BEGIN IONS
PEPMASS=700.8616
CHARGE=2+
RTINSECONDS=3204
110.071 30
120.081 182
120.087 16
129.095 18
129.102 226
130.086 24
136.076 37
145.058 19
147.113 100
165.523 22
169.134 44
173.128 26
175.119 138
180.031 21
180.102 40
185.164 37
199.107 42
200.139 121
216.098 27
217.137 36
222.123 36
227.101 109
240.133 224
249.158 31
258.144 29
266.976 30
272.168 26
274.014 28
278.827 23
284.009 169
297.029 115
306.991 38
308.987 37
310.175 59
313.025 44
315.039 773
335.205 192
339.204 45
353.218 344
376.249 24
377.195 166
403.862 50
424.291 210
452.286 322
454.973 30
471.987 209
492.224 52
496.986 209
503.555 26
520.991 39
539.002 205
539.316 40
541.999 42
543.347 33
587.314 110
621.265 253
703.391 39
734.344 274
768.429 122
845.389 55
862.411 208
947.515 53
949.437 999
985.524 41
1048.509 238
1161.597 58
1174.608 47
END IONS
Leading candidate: [Gln->pyro-Glu]-QKLVSQIEDAMR [very strong]
Mods: cyclisation to pyroglutamate on the N-terminus; Chemical formula: C59H101N17O20S; Precursor mass error: -3.1 ppm; Intensity explained: 50%; Bond coverage: 9 of 11; From protein: Mediator of RNA polymerase II transcription subunit 15 (MED15, Q96RN5); Neutral mass: 1399.709 Da; Order not shown by the fragments: Q1-K2, A10-M11
Peak annotations:
175.119	y1
377.195	y3
492.224	y4
621.265	y5
734.344	y6
862.411	y7
949.437	y8
1048.509	y9
1161.597	y10
240.133	b2
353.218	b3
452.286	b4
539.316	b5
845.389	y7-NH3
222.123	b2-H2O
335.205	b3-H2O
424.291	a4
216.098	internal SQ

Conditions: Species: Homo sapiens. Digested with trypsin. Precursors were fragmented using HCD.